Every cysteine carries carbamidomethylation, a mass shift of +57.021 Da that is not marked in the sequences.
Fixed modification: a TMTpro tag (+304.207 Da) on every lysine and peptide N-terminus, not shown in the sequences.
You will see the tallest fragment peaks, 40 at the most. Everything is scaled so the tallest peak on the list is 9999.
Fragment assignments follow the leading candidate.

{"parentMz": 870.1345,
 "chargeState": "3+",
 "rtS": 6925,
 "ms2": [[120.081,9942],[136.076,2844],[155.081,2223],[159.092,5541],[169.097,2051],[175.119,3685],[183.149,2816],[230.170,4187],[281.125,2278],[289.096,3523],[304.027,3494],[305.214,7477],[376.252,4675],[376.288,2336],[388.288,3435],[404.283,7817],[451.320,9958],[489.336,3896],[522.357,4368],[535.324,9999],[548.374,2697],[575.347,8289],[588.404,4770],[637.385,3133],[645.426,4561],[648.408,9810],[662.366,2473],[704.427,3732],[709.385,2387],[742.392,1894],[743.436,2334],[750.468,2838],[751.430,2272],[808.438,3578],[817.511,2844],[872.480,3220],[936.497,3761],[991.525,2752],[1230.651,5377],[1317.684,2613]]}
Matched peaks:
175.12,y(1)
662.37,y(6)
991.53,y(9)
1230.65,y(12)
1317.68,y(13)
404.28,b(1)
535.32,b(2)
648.41,b(3)
808.44,b(4)
936.50,b(5)
376.29,a(1)
305.21,tag ion
Best candidate: VMICQLEISPAASLEALTMAR 0.99
Molecular formula: C106[13C]7H195N27[15N]2O34S3 | Theoretical neutral mass: 2607.3759 Da | Error: +2.2 ppm | Share of listed intensity explained: 36% | Bond coverage: 10 of 20 | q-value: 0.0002 | Source protein: Ribokinase (Rbks, A6HA35) | Organism: Rattus norvegicus | Observed mass: 2607.382 Da

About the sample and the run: Biological source: Rattus norvegicus. Cleavage enzyme: trypsin. Mass spectrometer Q Exactive HF, fragmentation HCD.